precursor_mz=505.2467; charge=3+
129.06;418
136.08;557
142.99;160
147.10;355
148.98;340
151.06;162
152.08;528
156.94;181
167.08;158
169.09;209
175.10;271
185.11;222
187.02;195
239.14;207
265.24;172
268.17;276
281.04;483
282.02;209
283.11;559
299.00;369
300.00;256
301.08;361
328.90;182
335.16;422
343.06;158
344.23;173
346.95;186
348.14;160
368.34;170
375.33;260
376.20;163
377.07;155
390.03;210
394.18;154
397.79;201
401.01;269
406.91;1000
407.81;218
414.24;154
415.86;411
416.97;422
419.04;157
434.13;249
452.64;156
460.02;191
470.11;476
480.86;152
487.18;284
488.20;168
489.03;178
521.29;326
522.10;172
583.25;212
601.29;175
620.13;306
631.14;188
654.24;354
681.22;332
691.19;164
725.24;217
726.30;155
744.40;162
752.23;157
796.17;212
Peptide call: S[Phospho]REDLAAAVSVSTK
Assignment confidence: confident, 99%
Mods: phosphorylation on S1 | Theoretical neutral mass: 1512.7185 Da | Precursor error: -0.2 ppm | Explained intensity: 22% | Protein: Tight junction protein 2 (Tjp2, Q9Z0U1) | Species: Mus musculus | Measured neutral mass: 1512.718 Da | Order taken from the database: S1-L5, A7-V9, S12-T13
Assigned peaks: y1-H2O 129.06, y1 147.10, y3 335.16, y9^2 416.97, y4 434.13, b4-H3PO4 470.11, y5 521.29, b5-H3PO4 583.25, b6-H3PO4 654.24, b5 681.22, b6 752.23

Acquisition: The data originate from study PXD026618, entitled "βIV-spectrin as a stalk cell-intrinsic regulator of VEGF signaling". Sample from Mus musculus. Conditions of this sample: material: endothelial cells; extract: phosphopeptide enrichment, TiO2. Instrument: Orbitrap Fusion Lumos. Low-resolution MS/MS; allow 0.5 m/z on fragment masses.